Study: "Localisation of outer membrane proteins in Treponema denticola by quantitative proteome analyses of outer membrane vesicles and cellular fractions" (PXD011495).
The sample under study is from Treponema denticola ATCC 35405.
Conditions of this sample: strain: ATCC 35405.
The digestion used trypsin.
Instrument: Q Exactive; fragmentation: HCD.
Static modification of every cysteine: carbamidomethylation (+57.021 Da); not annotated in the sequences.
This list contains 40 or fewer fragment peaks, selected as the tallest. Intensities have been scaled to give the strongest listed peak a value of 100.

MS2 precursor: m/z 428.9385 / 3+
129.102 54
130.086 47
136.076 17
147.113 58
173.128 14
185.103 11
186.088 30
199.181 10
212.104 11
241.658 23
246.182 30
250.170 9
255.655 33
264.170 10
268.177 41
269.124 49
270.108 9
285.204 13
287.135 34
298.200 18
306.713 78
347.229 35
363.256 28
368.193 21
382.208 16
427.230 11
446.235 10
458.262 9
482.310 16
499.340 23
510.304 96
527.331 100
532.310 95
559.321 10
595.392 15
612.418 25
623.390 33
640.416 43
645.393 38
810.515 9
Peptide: KRIEILGQTVK
How sure: secure, 99%
Mods: none | Formula: C57H105N17O16 | Calculated monoisotopic mass: 1283.7925 Da | Error: +0.9 ppm | Explained intensity: 73% | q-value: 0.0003 | Protein match: Large ribosomal subunit protein bL9 (rplI, Q73M35) | Organism: Treponema denticola
Ions assigned: 147.113 (y(1)+), 246.182 (y(2)+), 347.229 (y(3)+), 532.310 (y(5)+), 645.393 (y(6)+), 285.204 (b(2)+), 527.331 (b(4)+), 264.170 (b(4)++), 640.416 (b(5)+), 810.515 (b(7)+), 129.102 (y(1)-H2O+), 130.086 (y(1)-NH3+), 458.262 (y(4)-NH3+), 268.177 (b(2)-NH3+), 510.304 (b(4)-NH3+), 255.655 (b(4)-NH3++), 623.390 (b(5)-NH3+), 499.340 (a(4)+), 612.418 (a(5)+), 186.088 (GQ internal), 269.124 (GQT-H2O internal), 287.135 (GQT internal)